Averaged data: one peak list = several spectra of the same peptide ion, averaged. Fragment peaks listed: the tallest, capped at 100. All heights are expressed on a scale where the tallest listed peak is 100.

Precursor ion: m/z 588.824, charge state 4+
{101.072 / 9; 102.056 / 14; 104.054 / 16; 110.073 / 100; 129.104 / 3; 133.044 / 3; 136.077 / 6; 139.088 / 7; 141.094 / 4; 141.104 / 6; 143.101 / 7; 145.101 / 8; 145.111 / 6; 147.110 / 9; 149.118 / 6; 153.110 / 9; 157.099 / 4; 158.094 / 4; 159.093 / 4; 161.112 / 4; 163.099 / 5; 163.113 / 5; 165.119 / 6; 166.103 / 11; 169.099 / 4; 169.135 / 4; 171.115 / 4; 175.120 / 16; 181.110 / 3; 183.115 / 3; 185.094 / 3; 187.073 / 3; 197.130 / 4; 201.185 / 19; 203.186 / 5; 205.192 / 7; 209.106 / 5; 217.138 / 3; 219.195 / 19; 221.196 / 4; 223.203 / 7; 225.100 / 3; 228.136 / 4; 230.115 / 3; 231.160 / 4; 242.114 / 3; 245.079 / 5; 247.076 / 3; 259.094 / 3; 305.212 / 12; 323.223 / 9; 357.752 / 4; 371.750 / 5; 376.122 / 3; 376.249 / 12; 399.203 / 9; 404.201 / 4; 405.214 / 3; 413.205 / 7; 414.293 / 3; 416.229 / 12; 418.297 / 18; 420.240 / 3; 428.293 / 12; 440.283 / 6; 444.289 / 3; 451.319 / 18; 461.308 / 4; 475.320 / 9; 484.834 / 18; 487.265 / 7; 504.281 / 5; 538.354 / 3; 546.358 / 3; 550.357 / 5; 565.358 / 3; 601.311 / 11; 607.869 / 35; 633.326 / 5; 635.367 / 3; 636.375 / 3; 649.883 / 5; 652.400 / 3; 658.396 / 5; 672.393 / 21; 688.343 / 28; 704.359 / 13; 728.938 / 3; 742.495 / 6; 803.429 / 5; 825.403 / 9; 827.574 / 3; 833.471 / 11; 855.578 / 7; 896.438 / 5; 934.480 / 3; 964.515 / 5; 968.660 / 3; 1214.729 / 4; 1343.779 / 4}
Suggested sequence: (itraq8)-RPALILMDELAHSNAPGSR
Estimated confidence: firm
Share of listed intensity explained: 53%
From protein: Sensor protein KdpD (kdpD, P21865)
Protein's organism: Escherichia coli
Stretches of unproven order: P2-L4, P16-S18
Assigned peaks: 175.12 (y1); 416.23 (y4); 487.27 (y5); 601.31 (y6); 688.34 (y7); 825.40 (y8); 413.21 (y8(2+)); 896.44 (y9); 231.16 (b1(2+)); 742.50 (b4); 371.75 (b4(2+)); 855.58 (b5); 428.29 (b5(2+)); 968.66 (b6); 484.83 (b6(2+)); 550.36 (b7(2+)); 1214.73 (b8); 607.87 (b8(2+)); 1343.78 (b9); 672.39 (b9(2+)); 728.94 (b10(2+)); 158.09 (y1-17); 399.20 (y4-17); 404.20 (y8-18(2+)); 827.57 (a5); 141.10 (int(PA-28)); 169.10 (int(PA)); 181.11 (int(AH-28)); 209.11 (int(AH)); 225.10 (int(HS)); 242.11 (int(PGS)); 245.08 (int(DE)); 247.08 (int(MD)); 376.12 (int(MDE)); 102.06 (E immonium); 104.05 (M immonium); 110.07 (H immonium); 305.21 (tag ion)

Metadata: Source organism: Escherichia coli. Fragmentation | HCD.